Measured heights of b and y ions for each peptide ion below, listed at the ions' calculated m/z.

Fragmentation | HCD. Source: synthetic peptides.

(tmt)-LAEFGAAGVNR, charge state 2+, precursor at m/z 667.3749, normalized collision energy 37
175.119 92 y1
289.162 13 y2
343.254 100 b1
388.230 5 y3
414.291 54 b2
445.252 22 y4
516.289 14 y5
543.334 77 b3
587.326 10 y6
644.347 37 y7
690.402 24 b4
747.424 56 b5
791.416 69 y8
818.461 59 b6
889.498 32 b7
920.458 32 y9
946.520 65 b8
991.496 84 y10
1045.588 13 b9

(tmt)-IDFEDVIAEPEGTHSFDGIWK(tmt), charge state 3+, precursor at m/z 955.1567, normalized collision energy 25
343.254 7 b1
376.276 18 y1
458.281 10 b2
562.355 25 y2
605.350 2 b3
609.827 26 y8²⁺
660.351 6 y9²⁺
675.439 4 y3
688.862 22 y10²⁺
732.461 34 y4
801.909 100 y12²⁺
847.488 14 y5
849.419 16 b5
866.431 10 y13²⁺
891.941 22 b14²⁺
901.949 11 y14²⁺
935.457 25 b15²⁺
948.488 29 b6
958.491 5 y15²⁺
994.556 22 y6
1008.025 15 y16²⁺
1008.991 10 b16²⁺
1061.572 17 b7
1065.539 2 y17²⁺
1066.505 45 b17²⁺
1081.588 28 y7
1095.016 6 b18²⁺
1132.609 16 b8
1151.557 21 b19²⁺
1203.594 10 y19²⁺
1218.647 10 y8
1244.597 8 b20²⁺
1261.108 3 y20²⁺
1261.651 58 b9
1376.716 3 y10
1487.747 9 b11
1602.811 12 y12
1645.816 4 b13

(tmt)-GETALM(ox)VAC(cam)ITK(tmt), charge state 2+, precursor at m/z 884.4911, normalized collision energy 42
287.192 26 b1
376.276 66 y1
416.234 64 b2
477.323 54 y2
517.282 63 b3
588.319 100 b4
590.407 19 y3
701.403 62 b5
750.438 16 y4
821.475 18 y5
848.439 8 b6
920.544 7 y6
947.507 2 b7